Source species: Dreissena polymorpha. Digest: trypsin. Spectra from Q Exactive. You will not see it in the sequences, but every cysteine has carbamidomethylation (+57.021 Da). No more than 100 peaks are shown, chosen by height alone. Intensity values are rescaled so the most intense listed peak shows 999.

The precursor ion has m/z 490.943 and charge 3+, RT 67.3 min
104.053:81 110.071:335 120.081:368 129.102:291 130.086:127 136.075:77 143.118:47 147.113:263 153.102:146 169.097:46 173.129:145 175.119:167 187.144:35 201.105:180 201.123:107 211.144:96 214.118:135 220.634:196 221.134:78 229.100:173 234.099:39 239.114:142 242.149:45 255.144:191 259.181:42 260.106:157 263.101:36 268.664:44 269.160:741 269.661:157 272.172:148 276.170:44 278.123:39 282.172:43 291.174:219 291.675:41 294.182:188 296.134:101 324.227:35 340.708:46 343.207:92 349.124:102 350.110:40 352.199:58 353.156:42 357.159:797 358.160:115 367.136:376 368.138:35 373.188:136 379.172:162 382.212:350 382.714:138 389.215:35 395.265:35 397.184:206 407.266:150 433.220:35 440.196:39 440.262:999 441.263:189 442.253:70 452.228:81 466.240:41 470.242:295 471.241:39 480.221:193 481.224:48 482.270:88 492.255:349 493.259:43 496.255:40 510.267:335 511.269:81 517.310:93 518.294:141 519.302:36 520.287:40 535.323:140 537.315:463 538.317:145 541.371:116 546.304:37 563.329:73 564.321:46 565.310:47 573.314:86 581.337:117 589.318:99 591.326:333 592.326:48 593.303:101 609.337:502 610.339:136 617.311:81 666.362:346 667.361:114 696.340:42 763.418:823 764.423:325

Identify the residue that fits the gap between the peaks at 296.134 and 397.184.
The residue mass of threonine (T) is 101.048, which matches the gap of 101.050.

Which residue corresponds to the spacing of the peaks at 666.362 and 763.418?
The difference is 97.056, which corresponds to proline (P), residue mass 97.053.

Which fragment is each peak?
y1 (147.113), y2 (294.182), y3 (407.266), y4 (535.323), y5 (666.362), y6 (763.418), y6++ (382.212), b3 (296.134), b4 (397.184), b5 (510.267), b6 (609.337), b11++ (589.318), y1-H2O (129.102), y1-NH3 (130.086), y2-H2O (276.170), y4-H2O (517.310), y4-NH3 (518.294), b3-H2O (278.123), b4-H2O (379.172), b6-H2O (591.326), a5 (482.270), a6 (581.337), int HTL (352.199), int PMQ (357.159), int MQL (373.188), int QLF (389.215), int PMQL (470.242), int PMQLF (617.311), immonium M (104.053), immonium H (110.071), immonium F (120.081), int PMQ isotope (358.160), y6++ isotope (382.714), int PMQL isotope (471.241), b5 isotope (511.269), y4-NH3 isotope (519.302), b6-H2O isotope (592.326), b6 isotope (610.339), y5 isotope (667.361), y6 isotope (764.423)

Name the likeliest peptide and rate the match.
GTHTLVVPMQLFK
Conf.: 0.99

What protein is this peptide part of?
Xaa-Pro dipeptidase (DPMN_175637, A0A9D4IG83), residues 13 to 25.

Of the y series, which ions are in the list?
y1, y2, y3, y4, y5 and y6.

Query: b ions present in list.
b3, b4, b5, b6 and b11.

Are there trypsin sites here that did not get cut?
Count: 0.